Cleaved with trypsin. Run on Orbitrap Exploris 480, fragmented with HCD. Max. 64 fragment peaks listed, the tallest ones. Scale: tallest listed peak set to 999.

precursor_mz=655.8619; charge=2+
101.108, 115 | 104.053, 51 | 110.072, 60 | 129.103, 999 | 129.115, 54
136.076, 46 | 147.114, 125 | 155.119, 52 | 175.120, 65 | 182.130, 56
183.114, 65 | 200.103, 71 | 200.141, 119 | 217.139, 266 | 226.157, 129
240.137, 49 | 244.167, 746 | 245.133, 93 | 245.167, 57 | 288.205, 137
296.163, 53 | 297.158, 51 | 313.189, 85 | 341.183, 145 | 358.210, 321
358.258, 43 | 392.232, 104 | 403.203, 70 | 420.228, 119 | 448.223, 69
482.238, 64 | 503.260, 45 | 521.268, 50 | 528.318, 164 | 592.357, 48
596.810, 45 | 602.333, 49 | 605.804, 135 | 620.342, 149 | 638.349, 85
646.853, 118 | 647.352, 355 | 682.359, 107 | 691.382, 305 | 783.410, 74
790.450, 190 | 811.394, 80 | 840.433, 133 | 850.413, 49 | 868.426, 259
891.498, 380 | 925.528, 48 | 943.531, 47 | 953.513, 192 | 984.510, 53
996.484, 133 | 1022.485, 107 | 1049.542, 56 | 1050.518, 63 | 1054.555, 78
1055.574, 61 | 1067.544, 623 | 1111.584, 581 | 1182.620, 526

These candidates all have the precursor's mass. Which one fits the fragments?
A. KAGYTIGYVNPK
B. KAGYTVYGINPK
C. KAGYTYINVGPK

The answer is B.

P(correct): 0.99
Peak labels: 129.103 is y1-H2O; 244.167 is y2; 1067.544 is b10; 1111.584 is y10; 1182.620 is y11; 891.498 is y8; 647.352 is p-NH3^2; 358.210 is y3; 691.382 is y6; 953.513 is b9; 790.450 is y7; 528.318 is y5; 620.342 is b6; 341.183 is y3-NH3; 840.433 is b8; 226.157 is y2-H2O; 147.114 is y1; 200.141 is b2; 420.228 is b4; 646.853 is p-H2O^2; 101.108 is a1; 392.232 is a4; 1054.555 is y9; 783.410 is b7; 403.203 is b4-NH3; 448.223 is internal YGIN; 183.114 is b2-NH3; 1050.518 is b10-NH3; 182.130 is b2-H2O; 1049.542 is b10-H2O; 521.268 is b5; 240.137 is b3-NH3; 602.333 is b6-H2O; 136.076 is imm(Y); 503.260 is b5-H2O
Probable co-eluting peptide: MIAQGETVSYGR (2+, m/z 656.33): 175.120 is y1; 245.133 is b2; 482.238 is y4; 682.359 is y6; 811.394 is y7; 868.426 is y8; 996.484 is y9